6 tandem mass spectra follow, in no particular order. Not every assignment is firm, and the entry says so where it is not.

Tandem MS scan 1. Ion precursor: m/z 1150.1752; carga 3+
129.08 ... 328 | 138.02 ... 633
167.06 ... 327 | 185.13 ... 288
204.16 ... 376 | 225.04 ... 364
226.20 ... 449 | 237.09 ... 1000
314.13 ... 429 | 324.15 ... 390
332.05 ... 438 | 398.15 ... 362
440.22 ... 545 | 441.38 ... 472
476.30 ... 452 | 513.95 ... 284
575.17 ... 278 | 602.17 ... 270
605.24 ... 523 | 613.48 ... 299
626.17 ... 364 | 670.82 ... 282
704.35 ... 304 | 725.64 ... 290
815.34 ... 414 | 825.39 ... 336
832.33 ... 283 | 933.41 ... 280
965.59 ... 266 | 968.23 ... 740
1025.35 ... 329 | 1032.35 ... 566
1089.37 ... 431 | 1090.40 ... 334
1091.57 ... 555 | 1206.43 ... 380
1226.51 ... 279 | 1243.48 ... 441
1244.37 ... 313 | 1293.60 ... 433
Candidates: unidentified

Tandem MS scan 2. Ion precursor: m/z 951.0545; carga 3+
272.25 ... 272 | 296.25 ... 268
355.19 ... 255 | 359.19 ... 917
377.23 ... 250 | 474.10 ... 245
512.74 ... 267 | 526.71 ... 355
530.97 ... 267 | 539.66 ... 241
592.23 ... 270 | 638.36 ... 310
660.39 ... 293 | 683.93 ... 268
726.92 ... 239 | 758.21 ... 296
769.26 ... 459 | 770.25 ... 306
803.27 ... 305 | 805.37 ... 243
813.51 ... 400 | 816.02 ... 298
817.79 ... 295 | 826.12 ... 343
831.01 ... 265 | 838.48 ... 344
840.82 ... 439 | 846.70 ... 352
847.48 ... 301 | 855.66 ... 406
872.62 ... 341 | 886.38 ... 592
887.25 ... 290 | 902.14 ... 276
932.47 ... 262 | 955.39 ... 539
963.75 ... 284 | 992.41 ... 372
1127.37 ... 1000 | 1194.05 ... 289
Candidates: no reliable match

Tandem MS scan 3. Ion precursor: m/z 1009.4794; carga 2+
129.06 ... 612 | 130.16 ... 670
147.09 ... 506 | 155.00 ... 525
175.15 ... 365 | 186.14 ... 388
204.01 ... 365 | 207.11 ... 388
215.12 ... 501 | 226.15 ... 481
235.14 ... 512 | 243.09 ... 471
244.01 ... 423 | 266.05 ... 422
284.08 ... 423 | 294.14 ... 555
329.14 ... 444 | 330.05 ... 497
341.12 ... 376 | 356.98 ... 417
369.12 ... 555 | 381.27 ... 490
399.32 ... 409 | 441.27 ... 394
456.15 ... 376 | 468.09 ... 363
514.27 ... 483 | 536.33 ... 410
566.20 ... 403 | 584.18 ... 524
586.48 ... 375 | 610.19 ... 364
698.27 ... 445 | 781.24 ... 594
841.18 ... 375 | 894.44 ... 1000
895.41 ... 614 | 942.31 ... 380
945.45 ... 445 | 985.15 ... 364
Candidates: no reliable match

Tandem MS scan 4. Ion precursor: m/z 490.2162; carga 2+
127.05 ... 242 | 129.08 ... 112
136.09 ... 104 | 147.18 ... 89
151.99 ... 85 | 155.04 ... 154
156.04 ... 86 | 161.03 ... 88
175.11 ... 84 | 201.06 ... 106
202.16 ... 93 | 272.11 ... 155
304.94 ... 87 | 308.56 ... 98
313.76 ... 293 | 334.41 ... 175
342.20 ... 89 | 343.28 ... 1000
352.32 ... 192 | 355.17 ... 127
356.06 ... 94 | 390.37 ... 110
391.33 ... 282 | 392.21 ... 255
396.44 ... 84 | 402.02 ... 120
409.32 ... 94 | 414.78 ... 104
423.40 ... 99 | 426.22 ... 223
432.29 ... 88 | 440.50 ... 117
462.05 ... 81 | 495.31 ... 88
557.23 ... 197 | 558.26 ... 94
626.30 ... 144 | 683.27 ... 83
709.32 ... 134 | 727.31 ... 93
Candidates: none found

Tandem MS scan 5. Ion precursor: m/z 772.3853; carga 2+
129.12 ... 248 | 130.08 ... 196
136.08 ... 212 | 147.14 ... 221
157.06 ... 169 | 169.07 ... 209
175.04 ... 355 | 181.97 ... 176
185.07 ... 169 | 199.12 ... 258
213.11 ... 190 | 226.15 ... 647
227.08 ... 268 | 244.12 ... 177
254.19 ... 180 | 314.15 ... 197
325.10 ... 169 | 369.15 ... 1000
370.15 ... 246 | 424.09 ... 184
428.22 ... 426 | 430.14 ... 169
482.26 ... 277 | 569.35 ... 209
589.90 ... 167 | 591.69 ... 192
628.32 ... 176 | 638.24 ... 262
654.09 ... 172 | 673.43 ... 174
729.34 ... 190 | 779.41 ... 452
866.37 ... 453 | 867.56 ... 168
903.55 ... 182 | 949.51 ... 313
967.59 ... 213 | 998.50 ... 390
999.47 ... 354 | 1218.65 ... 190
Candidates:
1. ATDNQM[+15.9949]SPLSLPPR at M+1 (firm)
Bonds covered: 7 of 13
Residues the ladder does not order: A1-D3, N4-M6, P8-L9
Marked peaks: 369.15: y3, 866.37: y8, 779.41: y7, 175.04: y1, 482.26: y4, 370.15: y3 isotope, 569.35: y5, 254.19: y2-H2O, 628.32: y11++, 157.06: y1-H2O, 867.56: y8 isotope

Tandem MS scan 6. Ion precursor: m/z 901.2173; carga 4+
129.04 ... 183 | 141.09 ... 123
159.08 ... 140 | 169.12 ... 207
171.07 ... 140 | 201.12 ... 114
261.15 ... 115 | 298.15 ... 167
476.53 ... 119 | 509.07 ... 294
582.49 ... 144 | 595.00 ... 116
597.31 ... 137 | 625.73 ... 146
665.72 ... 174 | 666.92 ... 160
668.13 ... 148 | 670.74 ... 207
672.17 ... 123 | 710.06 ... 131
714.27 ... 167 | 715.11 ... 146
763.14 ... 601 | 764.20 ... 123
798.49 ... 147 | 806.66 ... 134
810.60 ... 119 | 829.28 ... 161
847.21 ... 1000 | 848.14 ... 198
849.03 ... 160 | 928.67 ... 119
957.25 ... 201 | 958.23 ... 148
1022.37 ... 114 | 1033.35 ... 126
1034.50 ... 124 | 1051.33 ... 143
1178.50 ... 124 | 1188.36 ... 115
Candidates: no confident match

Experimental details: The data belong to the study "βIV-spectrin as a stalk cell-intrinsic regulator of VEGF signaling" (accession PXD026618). Taxonomy: Mus musculus. Spectra were acquired on Orbitrap Fusion Lumos. The fragment scans are low resolution (about ±0.5 m/z).